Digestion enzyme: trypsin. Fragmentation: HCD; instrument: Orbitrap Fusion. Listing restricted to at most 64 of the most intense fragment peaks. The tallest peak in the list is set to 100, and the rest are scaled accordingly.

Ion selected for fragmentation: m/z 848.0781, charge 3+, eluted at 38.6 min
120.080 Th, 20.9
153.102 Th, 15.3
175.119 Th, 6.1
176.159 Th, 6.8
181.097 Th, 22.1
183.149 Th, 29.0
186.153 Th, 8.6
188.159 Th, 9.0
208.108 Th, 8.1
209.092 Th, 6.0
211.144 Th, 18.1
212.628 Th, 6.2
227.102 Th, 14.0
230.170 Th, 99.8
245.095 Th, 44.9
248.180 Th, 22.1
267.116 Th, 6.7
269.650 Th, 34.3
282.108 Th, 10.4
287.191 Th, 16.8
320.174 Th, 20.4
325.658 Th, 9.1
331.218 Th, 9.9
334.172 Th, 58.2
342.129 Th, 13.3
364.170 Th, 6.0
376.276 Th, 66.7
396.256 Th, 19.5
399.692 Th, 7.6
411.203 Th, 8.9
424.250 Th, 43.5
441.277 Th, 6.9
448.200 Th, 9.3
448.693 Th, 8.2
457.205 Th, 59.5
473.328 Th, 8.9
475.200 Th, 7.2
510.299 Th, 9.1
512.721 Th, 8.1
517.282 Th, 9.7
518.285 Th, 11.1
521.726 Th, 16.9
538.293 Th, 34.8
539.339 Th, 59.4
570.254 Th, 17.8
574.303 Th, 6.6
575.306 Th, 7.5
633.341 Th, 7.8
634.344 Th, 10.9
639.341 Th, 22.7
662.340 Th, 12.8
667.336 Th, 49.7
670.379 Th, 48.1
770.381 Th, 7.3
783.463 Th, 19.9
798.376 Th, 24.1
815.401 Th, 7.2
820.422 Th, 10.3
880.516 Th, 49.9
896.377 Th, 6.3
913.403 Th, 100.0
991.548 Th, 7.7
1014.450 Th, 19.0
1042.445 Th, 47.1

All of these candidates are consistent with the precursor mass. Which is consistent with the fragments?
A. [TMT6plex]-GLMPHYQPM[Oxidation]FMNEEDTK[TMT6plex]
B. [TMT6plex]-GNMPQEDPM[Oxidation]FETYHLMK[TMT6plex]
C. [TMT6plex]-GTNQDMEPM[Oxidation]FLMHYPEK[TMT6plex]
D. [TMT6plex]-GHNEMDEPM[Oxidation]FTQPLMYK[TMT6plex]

Selected: D, [TMT6plex]-GHNEMDEPM[Oxidation]FTQPLMYK[TMT6plex]. b and y ions that find a matching peak: 2 for A, 2 for B, 2 for C and 19 for D.

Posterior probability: 99%
Ions assigned:
* 120.080 = imm F
* 183.149 = int(PL-28)
* 209.092 = int(EP-18)
* 211.144 = int(PL)
* 212.628 = b(2)(2+)
* 227.102 = int(EP)
* 230.170 = cleaved tag
* 245.095 = int(PM[Oxidation])
* 269.650 = b(3)(2+)
* 287.191 = b(1)
* 325.658 = b(4)-17(2+)
* 334.172 = b(4)(2+)
* 342.129 = int(DEP)
* 376.276 = y(1)
* 396.256 = a(2)
* 399.692 = b(5)(2+)
* 424.250 = b(2)
* 448.200 = b(6)-18(2+)
* 448.693 = b(6)-17(2+)
* 457.205 = b(6)(2+)
* 510.299 = a(3)
* 512.721 = b(7)-18(2+)
* 521.726 = b(7)(2+)
* 538.293 = b(3)
* 539.339 = y(2)
* 570.254 = b(8)(2+)
* 639.341 = a(4)
* 667.336 = b(4)
* 670.379 = y(3)
* 770.381 = a(5)
* 783.463 = y(4)
* 798.376 = b(5)
* 880.516 = y(5)
* 896.377 = b(6)-17
* 913.403 = b(6)
* 991.548 = y(6)-17
* 1014.450 = a(7)
* 1042.445 = b(7)